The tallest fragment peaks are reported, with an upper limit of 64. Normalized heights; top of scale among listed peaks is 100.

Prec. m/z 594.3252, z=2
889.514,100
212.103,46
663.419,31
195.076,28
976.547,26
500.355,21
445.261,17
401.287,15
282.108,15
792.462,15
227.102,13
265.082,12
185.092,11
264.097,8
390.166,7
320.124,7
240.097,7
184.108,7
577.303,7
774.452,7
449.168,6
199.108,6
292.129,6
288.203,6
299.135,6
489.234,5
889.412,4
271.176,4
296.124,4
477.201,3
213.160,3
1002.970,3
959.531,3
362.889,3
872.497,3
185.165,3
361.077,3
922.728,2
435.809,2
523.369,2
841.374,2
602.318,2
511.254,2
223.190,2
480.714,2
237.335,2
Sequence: NPSPEYVLLR
Match confidence: secure, 99%
Modified residues: none
Bonds covered: 7 of 9
Protein match: L,D-TPase catalytic domain-containing protein (CT1862, Q8KBC7)
Residues: 192-201
Neutral mass: 1186.636 Da
Order taken from the database: N1-P2, L9-R10
Peak labels:
184.108  a(2)
185.092  internal PS
185.165  internal VL-CO
195.076  b(2)-NH3
199.108  internal PE-CO
212.103  b(2)
213.160  internal VL
227.102  internal PE
271.176  y(2)-NH3
282.108  b(3)-NH3
288.203  y(2)
299.135  b(3)
390.166  internal PEY
401.287  y(3)
445.261  y(7) 2+
477.201  internal SPEY
489.234  internal PEYV
500.355  y(4)
602.318  internal PEYVL
663.419  y(5)
774.452  y(6)-H2O
792.462  y(6)
889.514  y(7)
976.547  y(8)

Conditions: Sample source (organism): Chlorobaculum tepidum TLS. Sample conditions: material: whole cell lysate; time: 40 hours post incubation. enzyme=trypsin. Precursor fragmentation: HCD.